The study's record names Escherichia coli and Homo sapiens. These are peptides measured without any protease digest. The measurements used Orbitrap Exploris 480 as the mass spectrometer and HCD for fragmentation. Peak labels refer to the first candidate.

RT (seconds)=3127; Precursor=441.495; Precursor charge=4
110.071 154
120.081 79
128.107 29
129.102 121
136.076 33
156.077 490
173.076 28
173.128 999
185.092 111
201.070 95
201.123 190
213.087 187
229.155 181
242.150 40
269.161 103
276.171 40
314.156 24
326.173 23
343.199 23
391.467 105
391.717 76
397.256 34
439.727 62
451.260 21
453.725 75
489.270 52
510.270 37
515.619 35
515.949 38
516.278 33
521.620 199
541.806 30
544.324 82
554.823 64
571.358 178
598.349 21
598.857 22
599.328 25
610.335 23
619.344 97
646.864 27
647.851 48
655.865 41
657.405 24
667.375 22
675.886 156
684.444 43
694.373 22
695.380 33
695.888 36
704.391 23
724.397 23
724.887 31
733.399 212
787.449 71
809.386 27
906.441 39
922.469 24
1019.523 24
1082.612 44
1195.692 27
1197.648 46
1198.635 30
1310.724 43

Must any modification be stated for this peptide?
No, nothing to report.

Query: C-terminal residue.
That is histidine (H).

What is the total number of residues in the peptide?
Residues: 15.

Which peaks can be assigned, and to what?
imm(H) 110.07
imm(F) 120.08
y1+ 156.08
a2+ 173.13
int. PD-CO 185.09
b2+ 201.12
int. PD 213.09
y2+ 269.16
int. FK 276.17
int. LPD 326.17
y13++++ 391.47
y13++++ 13C 391.72
y3+ 397.26
y12+++ 489.27
y13+++ 521.62
y4+ 544.32
y9++ 554.82
y10++ 619.34
y5+ 657.41
y11-NH3++ 667.38
y11++ 675.89
y12-H2O++ 724.40
y12-NH3++ 724.89
y12++ 733.40

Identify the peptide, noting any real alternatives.
* SLPDLEGRTHIFKIH (confidence 0.99)